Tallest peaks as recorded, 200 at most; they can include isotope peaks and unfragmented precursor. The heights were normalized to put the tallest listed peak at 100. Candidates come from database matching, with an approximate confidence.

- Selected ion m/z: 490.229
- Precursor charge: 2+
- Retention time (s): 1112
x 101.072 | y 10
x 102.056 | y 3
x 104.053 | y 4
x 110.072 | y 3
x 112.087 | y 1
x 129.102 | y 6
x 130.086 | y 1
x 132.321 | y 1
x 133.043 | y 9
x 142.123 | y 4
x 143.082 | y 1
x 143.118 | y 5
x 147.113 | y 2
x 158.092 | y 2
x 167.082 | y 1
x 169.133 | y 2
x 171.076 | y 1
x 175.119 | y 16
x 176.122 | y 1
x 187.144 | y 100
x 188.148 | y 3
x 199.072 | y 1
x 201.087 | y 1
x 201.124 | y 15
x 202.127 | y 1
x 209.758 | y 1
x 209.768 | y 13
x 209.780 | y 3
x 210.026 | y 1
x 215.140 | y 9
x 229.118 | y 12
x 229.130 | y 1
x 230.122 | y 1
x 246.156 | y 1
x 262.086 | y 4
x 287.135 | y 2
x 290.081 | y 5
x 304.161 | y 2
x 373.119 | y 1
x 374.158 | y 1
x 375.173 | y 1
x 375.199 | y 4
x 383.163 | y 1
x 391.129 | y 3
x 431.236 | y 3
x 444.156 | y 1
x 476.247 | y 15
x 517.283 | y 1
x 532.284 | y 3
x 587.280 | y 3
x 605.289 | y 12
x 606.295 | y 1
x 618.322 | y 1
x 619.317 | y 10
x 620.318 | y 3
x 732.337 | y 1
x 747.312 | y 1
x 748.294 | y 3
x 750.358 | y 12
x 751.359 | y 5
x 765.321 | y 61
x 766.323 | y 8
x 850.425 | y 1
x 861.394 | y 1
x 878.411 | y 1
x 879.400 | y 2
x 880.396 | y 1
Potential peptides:
1) TIC[Carbamidomethyl]ETAER, very high, 99%
Mods: carbamidomethylation on C3
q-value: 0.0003
Measured neutral mass: 978.443 Da
Peak assignments: y1 at 175.12, y2 at 304.16, y3 at 375.20, y4 at 476.25, y5 at 605.29, y6 at 765.32, y6++ at 383.16, y7 at 878.41, b2 at 215.14, b3 at 375.17, y1-NH3 at 158.09, y2-NH3 at 287.14, y5-H2O at 587.28, y6-H2O at 747.31, y6-NH3 at 748.29, y6-H2O++ at 374.16, a2 at 187.14, internal AE at 201.09, internal C[Carbamidomethyl]E-CO at 262.09, internal C[Carbamidomethyl]E at 290.08, internal C[Carbamidomethyl]ET-H2O at 373.12, internal C[Carbamidomethyl]ET at 391.13, Imm-E at 102.06, Imm-R-NH3 at 112.09, Imm-C(cam) at 133.04, y1 isotope at 176.12, a2 isotope at 188.15, y5 isotope at 606.30, y6 isotope at 766.32

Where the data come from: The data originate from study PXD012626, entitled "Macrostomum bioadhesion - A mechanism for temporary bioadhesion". The sample material stems from Macrostomum lignano. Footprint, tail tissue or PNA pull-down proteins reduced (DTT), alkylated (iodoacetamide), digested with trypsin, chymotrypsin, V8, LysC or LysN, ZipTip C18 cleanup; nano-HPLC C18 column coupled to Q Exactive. Sample details: strain: DV1; material: tail tissue; extract: deglycosylated. Digestion: trypsin. The spectra come from Q Exactive, and fragmentation was by HCD.